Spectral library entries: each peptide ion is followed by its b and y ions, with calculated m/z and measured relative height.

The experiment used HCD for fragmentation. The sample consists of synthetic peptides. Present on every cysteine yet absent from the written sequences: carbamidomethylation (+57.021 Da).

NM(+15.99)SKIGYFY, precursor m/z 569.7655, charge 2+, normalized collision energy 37
182.081 100 y1
262.086 35 b2
329.150 43 y2
349.118 6 b3
477.213 5 b4
647.318 5 b6
790.413 7 y6
810.381 5 b7
877.445 11 y7

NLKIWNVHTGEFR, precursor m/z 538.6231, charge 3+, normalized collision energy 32
175.119 15 y1
228.134 18 b2
322.187 52 y2
356.229 5 b3
373.683 27 y6^2+
385.221 3 b6^2+
423.217 8 y7^2+
451.230 7 y3
469.313 14 b4
480.238 17 y8^2+
503.285 6 b8^2+
508.251 40 y4
553.809 2 b9^2+
573.278 62 y9^2+
609.299 100 y5
629.820 56 y10^2+
646.841 3 b11^2+
655.393 3 b5
693.867 71 y11^2+
746.358 71 y6
750.410 6 y12^2+
769.436 8 b6
845.426 19 y7
868.504 11 b7
959.469 25 y8
1145.549 17 y9
1258.633 3 y10

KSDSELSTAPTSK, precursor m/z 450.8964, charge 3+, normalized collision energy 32
147.113 39 y1
216.134 12 b2
216.626 21 y4^2+
234.145 22 y2
331.161 7 b3
335.193 8 y3
374.180 6 b7^2+
418.193 7 b4
432.245 100 y4
503.282 40 y5
547.236 92 b5
602.788 6 b12^2+
604.330 37 y6
611.794 7 y12^2+
660.320 36 b6
691.362 49 y7
747.352 6 b7
848.400 6 b8

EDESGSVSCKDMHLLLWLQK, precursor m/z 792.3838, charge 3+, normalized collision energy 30
147.113 59 y1
245.077 63 b2
275.171 39 y2
374.119 31 b3
388.255 48 y3
574.335 65 y4
591.347 44 y9^2+
687.419 37 y5
731.782 30 b13^2+
800.503 47 y6
836.439 80 y13^2+
844.866 18 b15^2+
885.973 40 y14^2+
901.408 24 b16^2+
913.587 51 y7
929.489 39 y15^2+
958.000 63 y16^2+
1001.516 100 y17^2+
1050.990 19 b18^2+
1066.037 31 y18^2+

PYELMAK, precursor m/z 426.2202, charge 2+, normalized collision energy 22
147.113 34 y1
218.150 14 y2
261.123 27 b2
349.190 8 y3
390.166 17 b3
462.274 17 y4
503.250 12 b4
591.317 87 y5
634.291 8 b5
705.328 8 b6
754.380 100 y6

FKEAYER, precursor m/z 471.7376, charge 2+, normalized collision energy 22
175.119 4 y1
276.171 33 b2
304.162 1 y2
398.203 26 y6^2+
405.213 9 b3
467.225 8 y3
476.250 2 b4
538.262 21 y4
639.314 1 b5
667.305 100 y5
768.356 2 b6
795.400 3 y6

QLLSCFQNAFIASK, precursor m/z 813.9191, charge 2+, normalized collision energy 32
147.113 21 y1
234.145 56 y2
242.150 81 b2
305.182 100 y3
355.234 60 b3
418.266 47 y4
442.266 5 b4
565.334 42 y5
593.290 8 y10^2+
636.372 27 y6
636.806 2 y11^2+
693.348 1 y12^2+
750.414 49 y7
878.473 44 y8
1025.542 71 y9
1062.504 4 b9
1185.572 42 y10
1209.572 3 b10
1272.604 91 y11
1385.688 55 y12

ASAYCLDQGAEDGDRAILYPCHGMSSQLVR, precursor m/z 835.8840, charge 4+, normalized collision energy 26
159.076 12 b2
175.119 9 y1
230.114 20 b3
393.177 18 b4
507.761 16 y9^2+
553.208 14 b5
587.776 4 y10^2+
636.303 59 y11^2+
666.292 7 b6
687.344 14 y18^3+
689.394 9 y6
717.834 16 y12^2+
725.686 7 y19^3+
768.700 8 y20^3+
774.377 15 y13^2+
781.319 6 b7
792.379 13 y21^3+
811.386 49 y22^3+
820.435 9 y7
830.919 4 y14^2+
854.073 31 y23^3+
877.456 26 y8
892.415 100 y24^3+
909.377 4 b8
930.110 72 y25^3+
944.488 5 y16^2+
983.453 95 y26^3+
1014.515 12 y9
1030.512 10 y18^2+
1037.807 16 y27^3+
1061.487 8 y28^3+
1088.025 5 y19^2+
1152.547 5 y20^2+
1271.598 20 y11
1338.119 4 y24^2+